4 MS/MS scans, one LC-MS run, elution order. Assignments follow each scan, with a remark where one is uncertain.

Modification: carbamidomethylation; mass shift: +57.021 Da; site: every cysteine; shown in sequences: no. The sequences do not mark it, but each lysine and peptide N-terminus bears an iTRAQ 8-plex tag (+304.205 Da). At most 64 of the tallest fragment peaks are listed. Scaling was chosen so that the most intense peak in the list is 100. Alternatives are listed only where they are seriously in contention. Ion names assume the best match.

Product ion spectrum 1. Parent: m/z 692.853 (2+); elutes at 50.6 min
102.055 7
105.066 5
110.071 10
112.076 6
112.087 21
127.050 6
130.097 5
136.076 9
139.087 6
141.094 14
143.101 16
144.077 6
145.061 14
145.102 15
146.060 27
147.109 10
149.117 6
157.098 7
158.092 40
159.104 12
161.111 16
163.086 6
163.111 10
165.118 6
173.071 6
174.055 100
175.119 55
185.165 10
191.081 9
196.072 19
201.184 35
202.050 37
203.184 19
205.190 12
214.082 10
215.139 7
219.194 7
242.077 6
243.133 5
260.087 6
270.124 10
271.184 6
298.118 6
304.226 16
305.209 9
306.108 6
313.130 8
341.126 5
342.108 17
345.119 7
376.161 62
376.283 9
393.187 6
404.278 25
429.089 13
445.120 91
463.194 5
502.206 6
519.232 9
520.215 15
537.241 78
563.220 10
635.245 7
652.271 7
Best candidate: unassigned
Neutral mass: 1383.691 Da

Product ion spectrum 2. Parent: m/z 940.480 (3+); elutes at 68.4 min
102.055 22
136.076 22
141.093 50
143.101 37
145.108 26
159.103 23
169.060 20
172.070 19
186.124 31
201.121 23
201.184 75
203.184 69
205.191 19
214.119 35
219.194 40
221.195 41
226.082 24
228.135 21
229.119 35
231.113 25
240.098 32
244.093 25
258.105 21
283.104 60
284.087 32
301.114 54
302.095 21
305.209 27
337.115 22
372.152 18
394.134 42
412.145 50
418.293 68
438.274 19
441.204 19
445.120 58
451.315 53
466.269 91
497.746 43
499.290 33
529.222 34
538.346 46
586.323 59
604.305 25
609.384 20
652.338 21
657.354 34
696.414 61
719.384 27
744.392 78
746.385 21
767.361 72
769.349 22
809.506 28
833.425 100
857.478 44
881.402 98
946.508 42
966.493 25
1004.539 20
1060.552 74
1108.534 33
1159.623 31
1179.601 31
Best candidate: unidentified
Neutral mass: 2818.418 Da

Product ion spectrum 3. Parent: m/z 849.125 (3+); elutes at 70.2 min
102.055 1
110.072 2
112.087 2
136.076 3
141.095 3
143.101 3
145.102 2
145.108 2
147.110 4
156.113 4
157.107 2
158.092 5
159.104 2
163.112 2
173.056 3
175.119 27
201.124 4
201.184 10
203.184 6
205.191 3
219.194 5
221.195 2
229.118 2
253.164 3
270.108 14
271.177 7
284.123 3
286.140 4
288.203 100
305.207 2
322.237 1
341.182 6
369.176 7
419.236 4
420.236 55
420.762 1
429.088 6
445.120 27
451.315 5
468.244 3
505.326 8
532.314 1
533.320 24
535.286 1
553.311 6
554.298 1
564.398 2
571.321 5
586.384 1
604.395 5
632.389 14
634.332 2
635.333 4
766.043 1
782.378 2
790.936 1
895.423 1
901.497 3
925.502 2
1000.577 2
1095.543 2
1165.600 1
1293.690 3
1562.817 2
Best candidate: no confident match
Neutral mass: 2544.353 Da

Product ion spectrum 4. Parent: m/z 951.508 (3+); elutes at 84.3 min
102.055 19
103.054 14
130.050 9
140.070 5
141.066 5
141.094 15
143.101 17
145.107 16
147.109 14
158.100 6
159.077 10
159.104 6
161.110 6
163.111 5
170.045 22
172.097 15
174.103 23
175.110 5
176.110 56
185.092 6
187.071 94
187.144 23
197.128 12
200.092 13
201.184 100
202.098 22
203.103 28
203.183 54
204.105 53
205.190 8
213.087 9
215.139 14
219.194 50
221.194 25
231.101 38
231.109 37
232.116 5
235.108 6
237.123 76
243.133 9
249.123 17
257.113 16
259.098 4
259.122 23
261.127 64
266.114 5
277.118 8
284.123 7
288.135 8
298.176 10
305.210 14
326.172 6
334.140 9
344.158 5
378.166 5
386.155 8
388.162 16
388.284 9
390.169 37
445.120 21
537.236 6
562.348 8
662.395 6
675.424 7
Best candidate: not identified
Neutral mass: 2851.502 Da

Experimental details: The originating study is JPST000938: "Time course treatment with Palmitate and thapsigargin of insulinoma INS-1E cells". The sample material stems from Rattus rattus. Conditions of this sample: material: INS-1E insulinoma cells; strain: INS-1E. The peptides come from proteins digested with trypsin. The instrument in this experiment was LTQ Orbitrap Velos; ions were fragmented by HCD.